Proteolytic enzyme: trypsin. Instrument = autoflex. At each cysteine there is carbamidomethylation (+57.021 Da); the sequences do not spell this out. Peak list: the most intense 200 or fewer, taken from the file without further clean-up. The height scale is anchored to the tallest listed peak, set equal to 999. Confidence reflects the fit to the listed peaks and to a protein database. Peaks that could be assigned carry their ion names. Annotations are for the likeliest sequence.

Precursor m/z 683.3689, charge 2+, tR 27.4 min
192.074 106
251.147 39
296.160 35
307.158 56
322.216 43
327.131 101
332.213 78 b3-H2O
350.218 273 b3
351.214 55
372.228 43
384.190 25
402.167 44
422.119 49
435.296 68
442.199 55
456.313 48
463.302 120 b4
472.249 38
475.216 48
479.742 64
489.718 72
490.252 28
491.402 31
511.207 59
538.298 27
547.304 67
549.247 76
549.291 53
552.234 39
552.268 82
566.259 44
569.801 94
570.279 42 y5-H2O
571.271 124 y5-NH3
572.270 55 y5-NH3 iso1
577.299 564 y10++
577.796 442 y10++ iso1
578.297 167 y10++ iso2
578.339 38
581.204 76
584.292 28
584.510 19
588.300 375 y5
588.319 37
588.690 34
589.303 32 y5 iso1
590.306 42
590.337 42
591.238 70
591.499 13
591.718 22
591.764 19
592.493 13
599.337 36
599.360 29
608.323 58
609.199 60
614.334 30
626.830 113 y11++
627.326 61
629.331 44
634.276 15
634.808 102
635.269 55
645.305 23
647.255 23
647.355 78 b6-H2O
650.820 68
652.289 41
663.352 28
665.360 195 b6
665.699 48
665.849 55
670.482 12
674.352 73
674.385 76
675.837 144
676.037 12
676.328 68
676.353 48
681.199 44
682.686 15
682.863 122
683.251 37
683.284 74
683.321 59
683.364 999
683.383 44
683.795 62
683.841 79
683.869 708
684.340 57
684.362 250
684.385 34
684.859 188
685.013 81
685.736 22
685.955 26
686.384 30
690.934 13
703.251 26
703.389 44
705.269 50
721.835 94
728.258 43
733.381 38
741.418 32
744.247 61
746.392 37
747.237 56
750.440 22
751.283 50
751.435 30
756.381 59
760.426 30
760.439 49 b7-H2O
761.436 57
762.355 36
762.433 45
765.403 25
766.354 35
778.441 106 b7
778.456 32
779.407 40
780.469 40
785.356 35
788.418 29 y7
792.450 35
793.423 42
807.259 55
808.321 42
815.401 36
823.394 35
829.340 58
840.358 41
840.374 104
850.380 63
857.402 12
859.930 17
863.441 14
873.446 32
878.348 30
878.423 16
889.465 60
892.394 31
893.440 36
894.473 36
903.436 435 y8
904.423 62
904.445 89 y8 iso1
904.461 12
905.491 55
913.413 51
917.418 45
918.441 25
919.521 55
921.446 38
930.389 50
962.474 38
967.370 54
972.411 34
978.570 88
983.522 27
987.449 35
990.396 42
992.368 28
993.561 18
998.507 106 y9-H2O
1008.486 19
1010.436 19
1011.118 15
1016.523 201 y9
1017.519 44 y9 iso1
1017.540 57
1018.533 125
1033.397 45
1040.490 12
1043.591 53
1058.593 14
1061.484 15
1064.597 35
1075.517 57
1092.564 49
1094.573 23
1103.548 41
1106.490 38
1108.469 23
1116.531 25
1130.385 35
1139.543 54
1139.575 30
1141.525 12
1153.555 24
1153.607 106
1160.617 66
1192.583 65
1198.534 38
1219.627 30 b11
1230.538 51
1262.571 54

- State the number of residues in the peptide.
  A total of 12 residues.

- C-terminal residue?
  K, that is, lysine.

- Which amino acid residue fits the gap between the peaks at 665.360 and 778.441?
  The spacing of 113.081 matches leucine or isoleucine (L/I), whose residue mass is 113.084.

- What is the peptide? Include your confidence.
  IVHIN(+0.98)SIPTNEK
Conf.: high, 95%

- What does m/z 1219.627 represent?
  The ion b11 gives the peak at m/z 1219.627; it corresponds to the first 11 residues (IVHINSIPTNE), charge 1+.

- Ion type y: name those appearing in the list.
  y5, y7, y8, y9, y10 and y11.

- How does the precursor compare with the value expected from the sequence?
  The theoretical value, m/z 683.3723, yields a relative error of -4.9 ppm.

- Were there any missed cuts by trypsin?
  None.